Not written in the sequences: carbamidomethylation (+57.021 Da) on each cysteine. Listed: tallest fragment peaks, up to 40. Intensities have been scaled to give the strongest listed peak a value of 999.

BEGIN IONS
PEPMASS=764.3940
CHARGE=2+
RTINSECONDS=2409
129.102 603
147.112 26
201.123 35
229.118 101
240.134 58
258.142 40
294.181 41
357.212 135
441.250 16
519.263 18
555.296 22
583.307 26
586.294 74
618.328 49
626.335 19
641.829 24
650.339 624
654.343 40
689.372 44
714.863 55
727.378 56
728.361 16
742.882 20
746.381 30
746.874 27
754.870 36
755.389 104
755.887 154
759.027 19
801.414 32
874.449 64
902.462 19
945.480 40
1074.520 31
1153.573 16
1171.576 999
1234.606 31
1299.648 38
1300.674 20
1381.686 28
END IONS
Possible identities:
* VEKPEAFTANFFK [99%]
Modifications: none
Monoisotopic mass: 1526.7769 Da
Error: -2.3 ppm
Explained intensity: 92%
Cleavages seen: 12 of 12
Stretches of unproven order: none
Peak identities:
mz,ion
129.102,y1-H2O
147.112,y1
201.123,a2
229.118,b2
240.134,int EK-H2O
258.142,int EK
294.181,y2
357.212,b3
441.250,y3
555.296,y4
583.307,b5
586.294,y10++
626.335,y5
641.829,y11-NH3++
650.339,y11++
654.343,b6
714.863,y12++
727.378,y6
755.389,precursor-H2O++
755.887,precursor-NH3++
801.414,b7
874.449,y7
902.462,b8
945.480,y8
1074.520,y9
1153.573,y10-H2O
1171.576,y10
1234.606,b11
1381.686,b12

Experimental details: Sample details: run type: standard. The fragments were produced by HCD. Source: synthetic peptides.